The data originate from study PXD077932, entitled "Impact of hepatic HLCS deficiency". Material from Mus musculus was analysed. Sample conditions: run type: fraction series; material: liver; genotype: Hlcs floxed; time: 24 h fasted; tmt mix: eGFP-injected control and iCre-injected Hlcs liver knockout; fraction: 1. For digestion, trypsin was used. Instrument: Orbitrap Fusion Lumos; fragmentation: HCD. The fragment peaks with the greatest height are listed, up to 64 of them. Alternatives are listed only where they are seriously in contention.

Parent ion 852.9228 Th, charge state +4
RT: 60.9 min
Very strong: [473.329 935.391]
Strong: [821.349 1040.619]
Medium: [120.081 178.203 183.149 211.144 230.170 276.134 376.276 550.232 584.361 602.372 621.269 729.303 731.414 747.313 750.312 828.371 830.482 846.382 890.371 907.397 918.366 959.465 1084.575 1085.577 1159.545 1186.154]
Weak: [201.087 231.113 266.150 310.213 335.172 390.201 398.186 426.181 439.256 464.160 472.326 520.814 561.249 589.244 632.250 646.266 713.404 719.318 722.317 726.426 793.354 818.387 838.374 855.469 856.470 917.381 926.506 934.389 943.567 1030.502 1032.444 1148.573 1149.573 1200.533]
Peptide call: [TMT6plex]-C[Carbamidomethyl]C[Carbamidomethyl]AEANPPAC[Carbamidomethyl]YGTVLAEFQPLVEEPK[TMT6plex] (99%)
Chemical formula: C144[13C]8H236N34[15N]2O46S3 | Calculated monoisotopic mass: 3407.6606 Da | Mass error: +0.4 ppm | Bond coverage: 15 of 25 | Taxon: Mus musculus
Labelled peaks: 935.391 is b6, 473.329 is y2, 1040.619 is y7, 821.349 is b5, 750.312 is b4, 731.414 is y4, 830.482 is y5, 602.372 is y3, 120.081 is Imm-F, 376.276 is y1, 907.397 is a6, 211.144 is internal-PL, 621.269 is b3, 183.149 is internal-PL-CO, 230.170 is whole tag, 584.361 is y3-H2O, 550.232 is b2, 918.366 is b6-NH3, 276.134 is internal-FQ, 426.181 is internal-PPAC[Carbamidomethyl], 943.567 is y6, 1200.533 is b9, 713.404 is y4-H2O, 266.150 is internal-PPA, 722.317 is a4, 390.201 is b1, 1032.444 is b7, 439.256 is internal-PLVE, 646.266 is internal-PPAC[Carbamidomethyl]YG, 201.087 is internal-AE, 310.213 is internal-PLV, 520.814 is y7²⁺, 793.354 is a5, 589.244 is internal-PPAC[Carbamidomethyl]Y, 917.381 is b6-H2O